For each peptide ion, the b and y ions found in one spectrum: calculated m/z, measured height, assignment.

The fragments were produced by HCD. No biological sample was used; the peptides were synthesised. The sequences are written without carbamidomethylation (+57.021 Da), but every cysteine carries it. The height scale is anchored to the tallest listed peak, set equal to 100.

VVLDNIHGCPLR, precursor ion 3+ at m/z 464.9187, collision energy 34
175.12 19 y1
199.14 21 b2
288.20 2 y2
370.19 50 y6++
385.26 13 y3
426.73 9 y7++
483.75 15 y8++
541.26 34 y9++
545.29 10 y4
597.81 49 y10++
602.31 92 y5
647.34 10 y11++
739.37 100 y6
852.45 11 y7
966.49 11 y8
1081.52 13 y9

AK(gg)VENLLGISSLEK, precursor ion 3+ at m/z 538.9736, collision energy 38
147.11 11 y1
276.16 17 y2
314.18 7 b2
328.67 2 b5++
389.24 11 y3
413.25 9 b3
476.27 14 y4
542.29 9 b4
563.30 40 y5
656.34 36 b5
676.39 12 y6
733.41 100 y7
769.42 37 b6
846.49 16 y8
939.53 3 b8

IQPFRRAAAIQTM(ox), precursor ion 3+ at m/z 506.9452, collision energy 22
166.05 41 y1
242.15 9 b2
267.10 41 y2
395.16 1 y3
486.27 3 b4
506.30 6 b9++
562.84 16 b10++
626.87 100 b11++
639.34 35 y11++
677.39 64 b12++
703.37 1 y12++

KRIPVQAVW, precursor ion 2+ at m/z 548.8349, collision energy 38
205.10 100 y1
248.17 2 b4++
285.20 17 b2
297.71 11 b5++
304.17 27 y2
361.74 22 b6++
397.26 48 b7++
398.29 12 b3
446.79 5 b8++
495.34 2 b4
594.41 23 b5
722.47 42 b6
793.50 71 b7
892.57 26 b8
968.57 1 y8

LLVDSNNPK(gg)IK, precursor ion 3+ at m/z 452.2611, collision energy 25
147.11 21 y1
227.18 54 b2
260.20 20 y2
300.20 27 y4++
326.24 5 b3
357.22 4 y5++
414.24 2 y6++
441.27 7 b4
457.76 11 y7++
502.33 11 y3
515.27 13 y8++
528.30 5 b5
548.29 2 b9++
564.80 39 y9++
599.39 100 y4
621.35 12 y10++
642.35 9 b6
713.43 16 y5
756.39 4 b7
827.47 7 y6
914.51 18 y7
1029.53 21 y8

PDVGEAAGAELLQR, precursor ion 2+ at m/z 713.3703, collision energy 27
175.12 9 y1
213.09 78 b2
303.18 9 y2
312.16 47 b3
369.18 12 b4
416.26 9 y3
498.22 31 b5
529.35 12 y4
569.26 25 b6
607.33 6 y12++
640.29 22 b7
658.39 16 y5
697.32 3 b8
729.43 16 y6
768.35 3 b9
786.45 100 y7
857.48 84 y8
897.39 6 b10
928.52 84 y9
1010.48 3 b11
1057.56 25 y10
1114.59 84 y11
1213.65 34 y12
1328.68 19 y13

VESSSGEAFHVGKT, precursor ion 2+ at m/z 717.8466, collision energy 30
120.07 2 y1
229.12 100 b2
248.16 6 y2
305.18 34 y3
316.15 21 b3
403.18 3 b4
404.25 19 y4
473.24 2 y9++
516.76 11 y10++
541.31 31 y5
560.28 7 y11++
603.79 38 y12++
658.32 3 b13++
668.31 15 y13++
676.28 2 b7
688.38 14 y6
747.32 3 b8
759.41 22 y7
888.46 9 y8
894.38 3 b9
945.48 34 y9
1031.44 16 b10
1032.51 33 y10
1119.54 24 y11
1130.51 10 b11
1187.53 2 b12
1206.57 70 y12
1335.62 6 y13

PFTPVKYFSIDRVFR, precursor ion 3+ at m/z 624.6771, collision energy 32
175.12 54 y1
245.13 100 b2
289.18 47 y4++
322.19 7 y2
346.18 88 b3
421.26 17 y3
446.75 8 y7++
520.29 12 y8++
542.30 8 b5
577.36 74 y4
601.82 33 y9++
670.39 14 b6
692.38 6 y5
805.47 6 y6
833.46 14 b7
849.46 7 b14++
892.50 6 y7
1039.57 8 y8
1202.63 6 y9
1295.67 5 b11

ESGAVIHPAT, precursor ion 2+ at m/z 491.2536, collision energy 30
120.07 20 y1
191.10 4 y2
217.08 16 b2
274.10 7 b3
288.16 100 y3
319.19 15 y6++
345.14 7 b4
354.71 4 y7++
383.22 3 y8++
425.21 43 y4
426.73 1 y9++
431.72 2 b9++
444.21 3 b5
538.30 69 y5
637.37 81 y6
694.35 2 b7
708.40 13 y7
765.43 37 y8
791.40 5 b8
852.46 9 y9
862.44 3 b9

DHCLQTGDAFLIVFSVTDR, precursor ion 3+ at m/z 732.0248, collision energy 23
175.12 5 y1
290.15 8 y2
362.68 2 y6++
391.19 16 y3
412.22 4 y7++
464.18 4 b8++
468.76 7 y8++
490.26 25 y4
499.70 10 b9++
525.30 5 y9++
573.24 34 b10++
577.29 53 y5
598.84 2 y10++
629.78 71 b11++
654.27 4 b5
686.32 70 b12++
724.36 100 y6
735.86 42 b13++
755.31 2 b6
809.39 8 b14++
823.43 70 y7
852.91 5 b15++
927.36 4 b8
936.51 45 y8
952.96 2 b17++
998.40 17 b9
1049.60 12 y9
1145.47 24 b10
1258.55 24 b11
1371.64 6 b12

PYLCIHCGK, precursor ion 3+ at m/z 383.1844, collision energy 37
147.11 17 y1
204.13 18 y2
251.12 7 y4++
261.12 31 b2
364.16 100 y3
374.21 9 b3
387.67 5 y6++
501.22 67 y4
534.24 4 b4
614.31 17 y5
774.34 30 y6
887.42 7 y7

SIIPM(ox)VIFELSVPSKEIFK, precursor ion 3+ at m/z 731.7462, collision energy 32
147.11 6 y1
201.12 100 b2
294.18 14 y2
314.21 15 b3
407.27 5 y3
424.75 38 y7++
474.28 4 y8++
517.80 2 y9++
536.31 5 y4
558.30 2 b5
574.34 3 y10++
638.86 1 y11++
657.36 2 b6
664.40 3 y5
712.40 4 y12++
751.43 5 y6
768.94 6 y13++
770.45 1 b7
818.47 12 y14++
848.49 96 y7
891.99 6 y15++
940.52 71 y16++
947.56 10 y8
950.53 2 b17++
997.06 9 y17++
1034.59 22 y9
1046.56 2 b9
1147.67 11 y10
1276.71 10 y11
1423.78 14 y12
1536.87 5 y13
1635.94 2 y14

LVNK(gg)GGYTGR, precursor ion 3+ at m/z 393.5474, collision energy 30
167.10 1 y3++
175.12 12 y1
213.16 14 b2
232.14 12 y2
248.63 2 y4++
327.20 2 b3
333.19 32 y3
426.72 22 y7++
483.74 9 y8++
496.25 17 y4
533.28 6 y9++
553.27 27 y5
610.29 100 y6
852.43 7 y7
966.48 1 y8